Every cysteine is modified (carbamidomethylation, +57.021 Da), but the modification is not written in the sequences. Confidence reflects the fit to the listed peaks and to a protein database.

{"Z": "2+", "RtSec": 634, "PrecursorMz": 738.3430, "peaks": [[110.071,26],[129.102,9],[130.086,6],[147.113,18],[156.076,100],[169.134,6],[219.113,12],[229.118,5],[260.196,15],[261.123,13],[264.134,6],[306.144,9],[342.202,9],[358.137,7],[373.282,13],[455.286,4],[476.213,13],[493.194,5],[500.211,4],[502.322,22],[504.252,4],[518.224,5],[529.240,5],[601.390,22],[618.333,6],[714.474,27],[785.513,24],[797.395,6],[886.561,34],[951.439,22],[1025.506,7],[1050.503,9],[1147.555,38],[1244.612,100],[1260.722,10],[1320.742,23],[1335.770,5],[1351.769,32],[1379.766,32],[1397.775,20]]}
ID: ACPPVSMDVCALR (very likely)
Modifications: only the fixed ones | Molecular formula: C60H102N18O19S3 | Theoretical neutral mass: 1474.6731 Da | Share of listed intensity explained: 24% | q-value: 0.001 | Observed mass: 1474.671 Da | Order not shown by the fragments: A1-C2, S6-D8, V9-R13
Identified fragments:
| m/z | ion |
|---|---|
| 618.333 | y5 |
| 951.439 | y8 |
| 1050.503 | y9 |
| 1147.555 | y10 |
| 1244.612 | y11 |

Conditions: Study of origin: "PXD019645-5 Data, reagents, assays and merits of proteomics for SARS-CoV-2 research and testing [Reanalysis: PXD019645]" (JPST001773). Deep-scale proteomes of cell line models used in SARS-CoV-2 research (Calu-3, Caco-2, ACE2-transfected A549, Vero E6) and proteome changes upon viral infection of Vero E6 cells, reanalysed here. The peptides result from digestion with trypsin. Instrument of acquisition: Orbitrap Fusion Lumos.